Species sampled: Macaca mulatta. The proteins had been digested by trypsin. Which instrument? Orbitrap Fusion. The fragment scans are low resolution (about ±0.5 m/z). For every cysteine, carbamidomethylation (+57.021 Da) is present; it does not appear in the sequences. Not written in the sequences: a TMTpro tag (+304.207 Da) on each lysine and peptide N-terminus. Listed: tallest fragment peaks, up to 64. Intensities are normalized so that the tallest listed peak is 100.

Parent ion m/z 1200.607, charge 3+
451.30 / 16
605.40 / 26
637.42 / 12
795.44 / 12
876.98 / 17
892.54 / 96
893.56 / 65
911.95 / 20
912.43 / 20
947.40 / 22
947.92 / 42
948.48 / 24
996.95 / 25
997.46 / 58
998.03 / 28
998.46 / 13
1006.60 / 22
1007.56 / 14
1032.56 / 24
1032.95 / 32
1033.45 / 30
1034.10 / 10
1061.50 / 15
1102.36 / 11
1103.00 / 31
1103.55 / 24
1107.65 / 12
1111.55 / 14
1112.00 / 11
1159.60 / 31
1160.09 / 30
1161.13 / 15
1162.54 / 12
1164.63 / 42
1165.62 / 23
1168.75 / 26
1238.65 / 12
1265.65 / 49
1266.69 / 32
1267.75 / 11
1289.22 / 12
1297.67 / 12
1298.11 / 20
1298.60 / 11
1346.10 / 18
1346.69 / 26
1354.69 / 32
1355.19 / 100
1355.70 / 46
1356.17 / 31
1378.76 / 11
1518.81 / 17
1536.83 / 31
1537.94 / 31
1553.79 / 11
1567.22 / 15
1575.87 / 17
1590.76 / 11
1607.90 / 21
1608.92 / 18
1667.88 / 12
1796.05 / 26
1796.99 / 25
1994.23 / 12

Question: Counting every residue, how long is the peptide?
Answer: 27 amino acid residues.

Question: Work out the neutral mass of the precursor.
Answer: First m/z − 1.00728, then × 3: 3598.799 Da.

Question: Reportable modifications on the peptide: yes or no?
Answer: No reportable modification.

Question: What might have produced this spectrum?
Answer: VQNHCQEPYYQAAVAGTLTGTNPGTWK, 99%

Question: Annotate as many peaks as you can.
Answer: 892.54 [y(5)], 893.56 [y(5) M+1], 997.46 [b(14)++], 1265.65 [y(9)], 1164.63 [y(8)], 947.92 [b(13)++], 1266.69 [y(9) M+1], 1032.95 [b(15)++], 1354.69 [b(22)++], 1537.94 [y(12) M+1], 1536.83 [y(12)], 1165.62 [y(8) M+1], 1006.60 [y(6)], 1607.90 [y(13)], 911.95 [b(12)++], 1298.11 [b(21)++], 1608.92 [y(13) M+1], 1346.10 [b(22)-NH3++ or b(22)-H2O++], 1518.81 [y(12)-H2O], 451.30 [y(1)], 1061.50 [b(16)++ or y(18)-H2O++], 1007.56 [y(6) M+1], 1111.55 [b(17)++], 637.42 [y(2)], 795.44 [y(4)], 1107.65 [y(7)], 1378.76 [y(10)]

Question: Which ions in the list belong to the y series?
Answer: y1, y2, y4, y5, y6, y7, y8, y9, y10, y12 and y13.

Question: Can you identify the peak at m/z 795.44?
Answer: Peak m/z 795.44 -> y(4): the last 4 residues (GTWK), charge 1+.

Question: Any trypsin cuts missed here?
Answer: It has none.

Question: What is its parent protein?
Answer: Complement C1r subcomponent-like protein (C1RL, H9EXP2), residues 191 to 217 (other genes whose proteins hold it: 1).